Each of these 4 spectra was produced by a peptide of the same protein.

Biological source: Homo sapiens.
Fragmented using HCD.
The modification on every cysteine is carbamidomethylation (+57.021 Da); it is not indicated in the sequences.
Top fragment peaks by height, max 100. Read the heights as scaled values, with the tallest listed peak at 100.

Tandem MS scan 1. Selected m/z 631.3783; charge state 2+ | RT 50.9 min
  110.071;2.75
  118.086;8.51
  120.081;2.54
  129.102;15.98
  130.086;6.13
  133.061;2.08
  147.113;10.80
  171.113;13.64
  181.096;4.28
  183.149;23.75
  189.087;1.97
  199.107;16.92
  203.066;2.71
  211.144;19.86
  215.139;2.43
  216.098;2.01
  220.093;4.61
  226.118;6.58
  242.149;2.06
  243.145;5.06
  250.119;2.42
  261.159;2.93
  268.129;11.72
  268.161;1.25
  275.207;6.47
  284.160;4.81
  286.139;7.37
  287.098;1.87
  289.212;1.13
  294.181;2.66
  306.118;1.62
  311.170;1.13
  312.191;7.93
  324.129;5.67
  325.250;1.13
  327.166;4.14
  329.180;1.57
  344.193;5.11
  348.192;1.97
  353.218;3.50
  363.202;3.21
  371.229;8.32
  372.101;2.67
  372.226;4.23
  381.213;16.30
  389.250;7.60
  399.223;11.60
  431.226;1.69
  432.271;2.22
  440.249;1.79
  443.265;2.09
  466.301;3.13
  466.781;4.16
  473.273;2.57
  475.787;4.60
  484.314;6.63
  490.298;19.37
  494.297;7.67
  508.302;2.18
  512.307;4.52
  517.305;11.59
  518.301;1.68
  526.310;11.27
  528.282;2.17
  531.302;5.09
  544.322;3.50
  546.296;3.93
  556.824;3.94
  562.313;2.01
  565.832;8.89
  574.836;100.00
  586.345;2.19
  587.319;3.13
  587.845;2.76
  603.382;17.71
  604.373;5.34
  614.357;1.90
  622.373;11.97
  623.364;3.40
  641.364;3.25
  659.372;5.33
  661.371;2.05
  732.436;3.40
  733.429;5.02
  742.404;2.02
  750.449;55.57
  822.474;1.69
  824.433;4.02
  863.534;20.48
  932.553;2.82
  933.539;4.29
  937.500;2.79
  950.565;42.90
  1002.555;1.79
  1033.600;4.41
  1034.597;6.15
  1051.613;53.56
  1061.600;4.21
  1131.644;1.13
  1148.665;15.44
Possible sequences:
#1 LPTSIFLTNKK [99%]
Annotated peaks:
120.081  immonium F
129.102  y1-H2O
130.086  y1-NH3
147.113  y1
171.113  internal-PT-CO
181.096  internal-PT-H2O
183.149  a2
189.087  internal-TS
199.107  internal-PT
211.144  b2
215.139  internal-LT
216.098  internal-TN
243.145  internal-NK
261.159  internal-IF
268.129  internal-PTS-H2O
275.207  y2
286.139  internal-PTS
294.181  b3-H2O
311.170  internal-LTN-H2O
312.191  b3
329.180  internal-LTN
344.193  internal-TNK
348.192  internal-SIF
371.229  a4
372.226  y3-NH3
381.213  b4-H2O
389.250  y3
399.223  b4
432.271  y7++
466.781  y8-H2O++
473.273  y4-NH3
475.787  y8++
484.314  a5
490.298  y4
494.297  b5-H2O
512.307  b5
517.305  y9-H2O++
526.310  y9++
565.832  y10-H2O++
574.836  y10++
603.382  y5
622.373  precursor-H2O++
641.364  b6-H2O
659.372  b6
732.436  y6-H2O
733.429  y6-NH3
750.449  y6
863.534  y7
932.553  y8-H2O
933.539  y8-NH3
950.565  y8
1033.600  y9-H2O
1051.613  y9
1131.644  y10-NH3
1148.665  y10

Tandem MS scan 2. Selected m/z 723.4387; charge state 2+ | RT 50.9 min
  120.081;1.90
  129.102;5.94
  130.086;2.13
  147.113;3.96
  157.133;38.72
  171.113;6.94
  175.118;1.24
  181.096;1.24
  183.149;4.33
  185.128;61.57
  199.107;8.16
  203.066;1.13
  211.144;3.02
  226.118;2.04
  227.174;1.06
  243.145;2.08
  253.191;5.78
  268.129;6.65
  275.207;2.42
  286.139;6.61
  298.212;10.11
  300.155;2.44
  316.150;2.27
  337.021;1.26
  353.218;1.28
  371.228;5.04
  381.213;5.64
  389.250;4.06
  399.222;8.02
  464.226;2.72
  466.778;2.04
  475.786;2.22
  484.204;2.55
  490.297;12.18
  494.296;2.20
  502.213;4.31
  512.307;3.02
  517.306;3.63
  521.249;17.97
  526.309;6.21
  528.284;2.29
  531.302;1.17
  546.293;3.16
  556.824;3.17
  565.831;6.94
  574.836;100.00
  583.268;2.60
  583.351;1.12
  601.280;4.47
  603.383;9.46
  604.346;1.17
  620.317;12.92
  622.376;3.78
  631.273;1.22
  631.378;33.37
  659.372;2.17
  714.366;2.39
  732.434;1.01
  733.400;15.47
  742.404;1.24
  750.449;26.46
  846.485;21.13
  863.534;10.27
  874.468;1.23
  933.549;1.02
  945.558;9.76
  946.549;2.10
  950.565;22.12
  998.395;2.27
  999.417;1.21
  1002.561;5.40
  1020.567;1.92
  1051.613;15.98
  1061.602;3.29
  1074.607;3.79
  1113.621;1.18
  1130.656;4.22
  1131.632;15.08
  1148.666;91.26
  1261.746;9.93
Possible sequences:
#1 AILPTSIFLTNKK [99%]
Annotated peaks:
120.081  immonium F
129.102  y1-H2O
130.086  y1-NH3
147.113  y1
157.133  a2
171.113  internal-PT-CO
181.096  internal-PT-H2O
183.149  internal-LP-CO
185.128  b2
199.107  internal-PT
211.144  internal-LP
227.174  internal-IL
243.145  internal-NK
268.129  internal-PTS-H2O
275.207  y2
286.139  internal-PTS
298.212  b3
389.250  y3
399.222  internal-LPTS
466.778  y8-H2O++
475.786  y8++
490.297  y4
517.306  y9-H2O++
526.309  y9++
546.293  internal-PTSIF
565.831  y10-H2O++
574.836  y10++
603.383  y5
622.376  y11-H2O++
631.378  y11++
659.372  internal-PTSIFL
732.434  y6-H2O
750.449  y6
863.534  y7
950.565  y8
1051.613  y9
1130.656  y10-H2O
1131.632  y10-NH3
1148.666  y10
1261.746  y11

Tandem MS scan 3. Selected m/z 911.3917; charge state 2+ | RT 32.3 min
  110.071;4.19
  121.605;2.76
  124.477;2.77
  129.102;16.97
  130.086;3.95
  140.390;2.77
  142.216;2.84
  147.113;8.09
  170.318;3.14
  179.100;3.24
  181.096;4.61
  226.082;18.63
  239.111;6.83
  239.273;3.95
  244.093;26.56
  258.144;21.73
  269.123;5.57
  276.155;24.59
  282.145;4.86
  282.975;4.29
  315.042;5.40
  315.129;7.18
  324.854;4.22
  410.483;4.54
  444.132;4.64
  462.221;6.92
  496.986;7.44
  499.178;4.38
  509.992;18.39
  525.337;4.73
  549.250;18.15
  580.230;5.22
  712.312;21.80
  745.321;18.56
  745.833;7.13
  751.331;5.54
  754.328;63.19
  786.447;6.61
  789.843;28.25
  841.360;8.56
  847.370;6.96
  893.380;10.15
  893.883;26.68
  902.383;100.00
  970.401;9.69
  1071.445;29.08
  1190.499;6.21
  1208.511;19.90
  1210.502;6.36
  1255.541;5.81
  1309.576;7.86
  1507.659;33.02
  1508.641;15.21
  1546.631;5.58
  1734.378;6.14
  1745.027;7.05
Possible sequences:
#1 ENAPTTHTEEYSGEEK [99%]
Annotated peaks:
110.071  immonium H
129.102  y1-H2O
130.086  y1-NH3
147.113  y1
226.082  b2-H2O
239.111  internal-TH
244.093  b2
258.144  y2-H2O
276.155  y2
315.129  b3
462.221  y4
549.250  y5
712.312  y6
745.321  y13-H2O++
751.331  b7
754.328  y13++
789.843  y14++
841.360  y7
902.383  precursor-H2O++
970.401  y8
1071.445  y9
1190.499  y10-H2O
1208.511  y10
1255.541  b11-H2O
1309.576  y11
1507.659  y13
1546.631  b14

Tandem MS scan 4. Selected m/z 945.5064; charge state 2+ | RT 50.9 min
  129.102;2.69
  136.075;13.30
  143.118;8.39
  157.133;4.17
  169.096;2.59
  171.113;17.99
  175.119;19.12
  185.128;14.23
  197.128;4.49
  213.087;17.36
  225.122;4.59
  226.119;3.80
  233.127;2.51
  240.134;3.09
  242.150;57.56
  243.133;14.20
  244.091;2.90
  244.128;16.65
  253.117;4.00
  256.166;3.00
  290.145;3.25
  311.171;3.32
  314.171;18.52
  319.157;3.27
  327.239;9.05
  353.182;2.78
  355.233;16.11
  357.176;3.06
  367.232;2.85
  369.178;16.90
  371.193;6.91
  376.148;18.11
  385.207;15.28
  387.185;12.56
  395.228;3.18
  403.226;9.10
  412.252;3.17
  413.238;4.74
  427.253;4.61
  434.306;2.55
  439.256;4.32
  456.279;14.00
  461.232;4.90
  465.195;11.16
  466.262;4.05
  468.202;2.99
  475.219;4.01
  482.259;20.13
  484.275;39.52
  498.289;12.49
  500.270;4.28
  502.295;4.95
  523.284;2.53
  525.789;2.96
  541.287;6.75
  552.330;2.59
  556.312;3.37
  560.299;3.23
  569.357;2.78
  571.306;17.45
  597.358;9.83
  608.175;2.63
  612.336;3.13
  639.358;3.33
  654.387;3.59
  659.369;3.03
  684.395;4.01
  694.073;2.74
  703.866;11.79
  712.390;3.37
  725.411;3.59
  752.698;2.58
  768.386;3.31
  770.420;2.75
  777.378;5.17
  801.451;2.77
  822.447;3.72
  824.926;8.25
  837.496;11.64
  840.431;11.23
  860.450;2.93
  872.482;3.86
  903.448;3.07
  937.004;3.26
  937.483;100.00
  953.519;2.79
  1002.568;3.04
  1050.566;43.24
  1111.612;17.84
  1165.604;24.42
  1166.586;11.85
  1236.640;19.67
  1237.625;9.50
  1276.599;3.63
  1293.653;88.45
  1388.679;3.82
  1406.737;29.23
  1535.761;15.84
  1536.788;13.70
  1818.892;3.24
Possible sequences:
#1 AVALEIGADLPSNHVIDR [99%]
Annotated peaks:
143.118  a2
157.133  internal-AL-CO
171.113  b2
175.119  y1
185.128  internal-AL
225.122  internal-LE-H2O
242.150  b3
243.133  internal-LE
244.091  internal-GAD
290.145  y2
314.171  internal-ALE
327.239  a4
355.233  b4
357.176  internal-IGAD
371.193  internal-EIGA
403.226  y3
413.238  internal-VALE
427.253  internal-ALEI
456.279  a5
466.262  b5-H2O
484.275  b5
502.295  y4
525.789  y9++
597.358  b6
639.358  y5
654.387  b7
703.866  y13++
725.411  b8
768.386  y14++
822.447  b9-H2O
824.926  y15++
840.431  b9
860.450  y16++
937.004  precursor-NH3++
937.483  y8
953.519  b10
1050.566  b11
1165.604  y10
1236.640  y11
1293.653  y12
1406.737  y13
1535.761  y14

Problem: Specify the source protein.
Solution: Protein arginine N-methyltransferase 5 (PRMT5, O14744).

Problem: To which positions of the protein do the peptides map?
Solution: ENAPTTHTEEYSGEEK (169-184), AVALEIGADLPSNHVIDR (203-220), AILPTSIFLTNKK (229-241), LPTSIFLTNKK (231-241).

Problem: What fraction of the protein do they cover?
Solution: In residues: 47 of 637, or 7%.